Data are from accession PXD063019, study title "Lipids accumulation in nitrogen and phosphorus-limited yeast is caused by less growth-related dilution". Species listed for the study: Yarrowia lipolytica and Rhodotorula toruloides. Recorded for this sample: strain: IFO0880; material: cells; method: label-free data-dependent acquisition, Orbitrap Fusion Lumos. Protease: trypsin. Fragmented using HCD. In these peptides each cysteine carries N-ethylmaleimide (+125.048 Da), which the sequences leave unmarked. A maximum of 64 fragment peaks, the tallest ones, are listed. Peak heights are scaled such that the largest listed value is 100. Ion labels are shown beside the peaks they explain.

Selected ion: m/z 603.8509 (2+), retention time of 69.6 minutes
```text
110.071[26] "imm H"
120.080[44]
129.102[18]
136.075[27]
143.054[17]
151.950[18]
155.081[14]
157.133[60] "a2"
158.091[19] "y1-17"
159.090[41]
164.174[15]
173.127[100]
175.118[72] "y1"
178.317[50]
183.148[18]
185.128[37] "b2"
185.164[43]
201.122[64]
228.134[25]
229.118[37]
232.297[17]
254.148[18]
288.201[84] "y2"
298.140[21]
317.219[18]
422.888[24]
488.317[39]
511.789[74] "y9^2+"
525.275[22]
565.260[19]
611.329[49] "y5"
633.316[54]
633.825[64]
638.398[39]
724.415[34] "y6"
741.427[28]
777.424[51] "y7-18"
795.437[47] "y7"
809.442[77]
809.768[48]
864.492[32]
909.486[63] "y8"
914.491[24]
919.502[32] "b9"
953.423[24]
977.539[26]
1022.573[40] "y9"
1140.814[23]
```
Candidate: AILNAIAHDIR
ID confidence: confident, 99%
Modifications: none
Mass error: -0.7 ppm
Backbone bonds with an ion: 7 of 10
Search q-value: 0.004